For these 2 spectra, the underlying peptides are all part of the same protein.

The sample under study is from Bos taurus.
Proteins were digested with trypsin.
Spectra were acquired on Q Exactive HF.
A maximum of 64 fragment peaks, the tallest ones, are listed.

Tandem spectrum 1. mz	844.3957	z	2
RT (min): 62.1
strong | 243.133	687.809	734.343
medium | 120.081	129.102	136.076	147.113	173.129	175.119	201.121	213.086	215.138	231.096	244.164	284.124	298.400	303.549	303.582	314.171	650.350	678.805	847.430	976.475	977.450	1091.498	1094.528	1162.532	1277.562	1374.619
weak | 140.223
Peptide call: LEAPDADELPRAEFD
Posterior probability: 0.98
Annotated peaks: 243.133 is b(2), 734.343 is y(6), 687.809 is y(12)²⁺, 1374.619 is y(12), 1162.532 is y(10), 215.138 is a(2), 976.475 is y(8), 213.086 is int PD, 284.124 is int APD, 120.081 is F immonium, 1091.498 is y(9), 847.430 is y(7), 314.171 is b(3), 1277.562 is y(11), 678.805 is y(12)-H2O²⁺

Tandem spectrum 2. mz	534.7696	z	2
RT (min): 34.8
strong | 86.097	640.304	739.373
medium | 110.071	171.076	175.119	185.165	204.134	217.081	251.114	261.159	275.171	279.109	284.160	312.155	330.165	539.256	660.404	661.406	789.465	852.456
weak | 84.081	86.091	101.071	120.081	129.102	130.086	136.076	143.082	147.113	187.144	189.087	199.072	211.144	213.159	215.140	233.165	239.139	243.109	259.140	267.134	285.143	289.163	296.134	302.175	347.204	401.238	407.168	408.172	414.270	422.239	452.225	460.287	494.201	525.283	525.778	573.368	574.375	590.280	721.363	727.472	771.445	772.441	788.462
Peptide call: N(+0.98)TIVTSYNR
Posterior probability: 0.98
Annotated peaks: 640.304 is y(5), 86.097 is L/I immonium, 739.373 is y(6), 312.155 is b(3)-H2O, 217.081 is b(2), 539.256 is y(4), 330.165 is b(3), 185.165 is int IV-CO, 852.456 is y(7), 175.119 is y(1), 199.072 is b(2)-H2O, 189.087 is a(2), 213.159 is int IV, 452.225 is y(3), 136.076 is Y immonium, 721.363 is y(6)-H2O, 401.238 is int IVTS, 187.144 is int TI-CO, 289.163 is y(2), 215.140 is int TI

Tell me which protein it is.
Aconitate hydratase, mitochondrial (ACO2, P20004).

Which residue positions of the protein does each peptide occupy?
NTIVTSYNR (466-474), LEAPDADELPRAEFD (524-538).

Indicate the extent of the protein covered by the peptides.
Coverage 3% (24/780 residues).